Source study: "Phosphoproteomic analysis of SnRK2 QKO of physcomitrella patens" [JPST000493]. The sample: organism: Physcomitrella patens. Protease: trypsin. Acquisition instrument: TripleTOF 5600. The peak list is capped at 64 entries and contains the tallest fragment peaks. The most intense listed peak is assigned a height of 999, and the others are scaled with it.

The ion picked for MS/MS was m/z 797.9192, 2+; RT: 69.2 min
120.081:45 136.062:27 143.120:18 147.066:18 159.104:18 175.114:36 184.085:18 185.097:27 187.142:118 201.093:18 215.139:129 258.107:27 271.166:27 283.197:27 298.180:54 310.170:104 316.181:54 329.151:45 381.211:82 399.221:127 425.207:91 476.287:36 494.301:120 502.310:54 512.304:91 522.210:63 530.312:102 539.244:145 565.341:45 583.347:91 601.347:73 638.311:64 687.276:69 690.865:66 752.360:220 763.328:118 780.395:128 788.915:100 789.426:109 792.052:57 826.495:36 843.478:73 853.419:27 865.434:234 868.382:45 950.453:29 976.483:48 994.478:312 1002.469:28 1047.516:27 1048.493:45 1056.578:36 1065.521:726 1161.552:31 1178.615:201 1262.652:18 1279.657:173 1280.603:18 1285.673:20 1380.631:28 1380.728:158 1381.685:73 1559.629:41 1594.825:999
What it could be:
* TLTTLAELNVNDYK - 0.99
Modifications: none; Molecular formula: C70H115N17O25; Calculated mass: 1593.8250 Da; Intensity explained: 74%; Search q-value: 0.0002; Observed mass: 1593.824 Da; Residues the ladder does not order: T1-L2, Y13-K14
Peak annotations: y3 +DYK at 425.21 | y4 +N at 539.24 | y5 +V at 638.31 | y6 +N at 752.36 | y7 +L at 865.43 | y8 +E at 994.48 | y9 +A at 1065.52 | y10 +L at 1178.62 | y11 +T at 1279.66 | y12 +T at 1380.73 | y12++ at 690.87 | b2 +TL at 215.14 | b3 +T at 316.18 | b5 +TL at 530.31 | b6 +A at 601.35 | b8 +EL at 843.48 | b10 +NV at 1056.58 | b12 +ND at 1285.67 | y4-NH3 at 522.21 | y8-H2O at 976.48 | y9-H2O at 1047.52 | y9-NH3 at 1048.49 | b3-H2O at 298.18 | b4-H2O at 399.22 | b5-H2O at 512.30 | b6-H2O at 583.35 | a2 at 187.14 | p-H2O++ at 788.92 | p at 1594.83